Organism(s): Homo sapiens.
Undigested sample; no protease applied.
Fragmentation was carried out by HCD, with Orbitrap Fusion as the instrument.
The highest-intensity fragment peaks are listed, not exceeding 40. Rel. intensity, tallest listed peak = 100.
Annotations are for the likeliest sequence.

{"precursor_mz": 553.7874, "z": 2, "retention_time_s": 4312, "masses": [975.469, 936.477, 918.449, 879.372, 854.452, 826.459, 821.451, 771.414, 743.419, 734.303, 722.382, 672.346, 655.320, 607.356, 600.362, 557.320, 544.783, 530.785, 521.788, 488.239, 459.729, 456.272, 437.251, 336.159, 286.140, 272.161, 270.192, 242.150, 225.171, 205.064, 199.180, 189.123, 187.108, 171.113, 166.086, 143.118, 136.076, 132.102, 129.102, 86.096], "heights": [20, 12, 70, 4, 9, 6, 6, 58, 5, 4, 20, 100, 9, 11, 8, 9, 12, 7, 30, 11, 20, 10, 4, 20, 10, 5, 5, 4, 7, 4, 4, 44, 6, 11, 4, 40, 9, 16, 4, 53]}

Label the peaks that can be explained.
132.102,y1 +I
189.123,y2 +G
336.159,y3 +M[Oxidation]
270.192,b2 +RL
456.272,b3 +W
557.320,b4 +T
672.346,b5 +D
771.414,b6 +V
918.449,b7 +M[Oxidation]
459.729,b7++
975.469,b8 +G
488.239,b8++
272.161,y3-CH4SO
655.320,b5-NH3
854.452,b7-CH4SO
743.419,a6
521.788,p-CH4SO++
544.783,p-H2O++
205.064,M[Oxidation]G internal
86.096,immonium L/I

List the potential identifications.
RLWTDVM[Oxidation]GI (prob. 99%)
Probable co-eluting peptide: GLDVDGIYRV (2+, m/z 553.80): b2 171.113, b3 286.140, y3 437.251, y5 607.356, y6 722.382, y7 821.451, y8 936.477